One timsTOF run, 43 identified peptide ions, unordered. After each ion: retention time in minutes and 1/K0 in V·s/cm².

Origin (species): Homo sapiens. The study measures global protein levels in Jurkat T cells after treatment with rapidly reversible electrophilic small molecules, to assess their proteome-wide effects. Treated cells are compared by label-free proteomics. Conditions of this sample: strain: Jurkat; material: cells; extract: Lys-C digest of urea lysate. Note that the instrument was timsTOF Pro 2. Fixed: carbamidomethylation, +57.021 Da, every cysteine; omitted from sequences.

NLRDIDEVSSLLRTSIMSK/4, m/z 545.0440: 41.8 min, 1/K0 0.782
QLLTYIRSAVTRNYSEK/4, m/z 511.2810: 33.2 min, 1/K0 0.776
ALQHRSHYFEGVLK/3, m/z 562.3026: 22.5 min, 1/K0 0.842
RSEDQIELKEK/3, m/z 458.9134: 17.1 min, 1/K0 0.761
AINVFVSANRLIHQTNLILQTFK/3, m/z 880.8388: 50.8 min, 1/K0 1.059
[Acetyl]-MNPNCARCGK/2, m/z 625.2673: 18.1 min, 1/K0 0.878
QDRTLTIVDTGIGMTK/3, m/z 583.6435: 32.9 min, 1/K0 0.788
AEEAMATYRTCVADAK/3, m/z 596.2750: 23.3 min, 1/K0 0.821
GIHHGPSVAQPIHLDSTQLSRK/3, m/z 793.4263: 23.2 min, 1/K0 0.996
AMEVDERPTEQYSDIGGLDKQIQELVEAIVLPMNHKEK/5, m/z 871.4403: 53.1 min, 1/K0 1.010
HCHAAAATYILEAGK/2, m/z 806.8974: 24.4 min, 1/K0 1.044
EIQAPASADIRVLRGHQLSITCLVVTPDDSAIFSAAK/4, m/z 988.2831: 41.8 min, 1/K0 0.957
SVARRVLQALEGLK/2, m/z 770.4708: 36.1 min, 1/K0 1.039
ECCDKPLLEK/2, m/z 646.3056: 19.1 min, 1/K0 0.912
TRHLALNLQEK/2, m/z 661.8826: 21.4 min, 1/K0 0.955
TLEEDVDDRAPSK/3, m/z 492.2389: 20.9 min, 1/K0 0.775
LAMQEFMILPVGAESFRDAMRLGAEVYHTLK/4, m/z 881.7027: 54.4 min, 1/K0 0.999
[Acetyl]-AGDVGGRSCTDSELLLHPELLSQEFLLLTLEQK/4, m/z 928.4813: 54.9 min, 1/K0 1.088
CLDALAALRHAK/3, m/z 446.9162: 28.5 min, 1/K0 0.773
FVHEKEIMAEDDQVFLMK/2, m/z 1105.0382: 33.3 min, 1/K0 1.258
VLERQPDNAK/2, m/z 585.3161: 13.3 min, 1/K0 0.864
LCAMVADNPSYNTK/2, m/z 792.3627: 26.0 min, 1/K0 1.017
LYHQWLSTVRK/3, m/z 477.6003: 24.6 min, 1/K0 0.765
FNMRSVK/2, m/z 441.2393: 19.5 min, 1/K0 0.783
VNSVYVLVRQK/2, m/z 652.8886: 26.9 min, 1/K0 0.971
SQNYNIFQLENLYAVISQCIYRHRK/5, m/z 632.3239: 48.0 min, 1/K0 0.829
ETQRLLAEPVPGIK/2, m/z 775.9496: 29.8 min, 1/K0 1.024
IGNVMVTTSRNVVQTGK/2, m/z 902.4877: 25.6 min, 1/K0 1.157
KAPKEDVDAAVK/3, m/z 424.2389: 15.0 min, 1/K0 0.775
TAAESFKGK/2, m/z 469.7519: 13.4 min, 1/K0 0.776
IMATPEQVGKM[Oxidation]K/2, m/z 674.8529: 19.7 min, 1/K0 0.979
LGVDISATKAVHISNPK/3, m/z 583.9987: 28.8 min, 1/K0 0.832
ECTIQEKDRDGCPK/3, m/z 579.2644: 13.7 min, 1/K0 0.789
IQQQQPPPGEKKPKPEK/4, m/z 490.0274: 12.3 min, 1/K0 0.722
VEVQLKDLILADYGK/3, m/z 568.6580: 39.8 min, 1/K0 0.824
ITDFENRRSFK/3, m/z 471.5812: 20.3 min, 1/K0 0.732
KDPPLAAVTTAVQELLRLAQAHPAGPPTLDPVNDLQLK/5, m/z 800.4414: 56.6 min, 1/K0 0.946
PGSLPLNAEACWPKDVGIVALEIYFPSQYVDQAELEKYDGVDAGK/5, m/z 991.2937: 51.5 min, 1/K0 1.120
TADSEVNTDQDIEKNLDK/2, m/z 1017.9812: 25.0 min, 1/K0 1.132
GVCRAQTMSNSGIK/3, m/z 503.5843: 17.3 min, 1/K0 0.790
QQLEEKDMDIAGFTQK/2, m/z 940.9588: 30.0 min, 1/K0 1.103
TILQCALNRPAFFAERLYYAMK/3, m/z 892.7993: 45.3 min, 1/K0 1.085
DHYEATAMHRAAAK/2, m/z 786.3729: 15.3 min, 1/K0 1.024